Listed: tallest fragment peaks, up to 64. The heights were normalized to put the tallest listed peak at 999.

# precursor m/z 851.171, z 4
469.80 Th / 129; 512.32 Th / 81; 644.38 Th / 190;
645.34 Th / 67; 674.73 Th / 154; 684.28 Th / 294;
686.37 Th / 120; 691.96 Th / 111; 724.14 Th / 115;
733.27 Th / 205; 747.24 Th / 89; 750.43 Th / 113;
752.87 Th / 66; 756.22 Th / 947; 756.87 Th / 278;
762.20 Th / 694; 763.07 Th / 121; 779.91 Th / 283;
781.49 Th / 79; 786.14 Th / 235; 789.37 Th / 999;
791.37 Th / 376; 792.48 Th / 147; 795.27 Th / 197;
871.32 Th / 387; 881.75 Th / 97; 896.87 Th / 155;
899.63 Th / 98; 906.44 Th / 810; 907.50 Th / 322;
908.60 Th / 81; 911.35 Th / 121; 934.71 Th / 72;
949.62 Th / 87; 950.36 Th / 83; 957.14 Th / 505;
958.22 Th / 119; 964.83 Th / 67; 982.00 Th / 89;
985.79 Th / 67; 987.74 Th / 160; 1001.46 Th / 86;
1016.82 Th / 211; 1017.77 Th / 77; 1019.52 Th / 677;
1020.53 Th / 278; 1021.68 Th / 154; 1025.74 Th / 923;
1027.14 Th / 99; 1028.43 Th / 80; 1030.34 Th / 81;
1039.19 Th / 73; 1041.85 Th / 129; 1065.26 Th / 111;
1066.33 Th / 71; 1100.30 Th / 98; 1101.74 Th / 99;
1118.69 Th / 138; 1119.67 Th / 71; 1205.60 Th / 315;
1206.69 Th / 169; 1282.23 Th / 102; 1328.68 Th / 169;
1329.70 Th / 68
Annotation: y5 at 644.38, y6 +F at 791.37, y7 +D at 906.44, y8 +I at 1019.52, y9 +V at 1118.69, y10 +S at 1205.60, b12 at 1328.68, b16²⁺ at 899.63, b17²⁺ +D at 957.14, b18²⁺ +H at 1025.74, b20³⁺ +FS at 762.20, b23³⁺ +VID at 871.32, y8-H2O at 1001.46, b5 or y4-H2O at 512.32, y5 M+1 at 645.34, y6 M+1 at 792.48, y7 M+1 at 907.50, y8 M+1 at 1020.53, y9 M+1 at 1119.67, y10 M+1 at 1206.69, b12 M+1 at 1329.70
Plausible peptides: {"(pyro)-QTVEAMKTILDDLRAEDHFSVIDFNQNIR": "high, 90%"}
Mods: cyclisation to pyroglutamate on the N-terminus
Explained intensity: 48%
Backbone bonds with an ion: 10 of 28
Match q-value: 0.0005
Species: Homo sapiens
Neutral mass: 3400.655 Da
Stretches of unproven order: Q1-D12, L13-E16, N25-R29

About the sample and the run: Species of origin: Homo sapiens. Digestion protease: trypsin. Instrument and fragmentation method: LTQ Orbitrap Velos, CID. Low-resolution MS/MS; allow 0.5 m/z on fragment masses.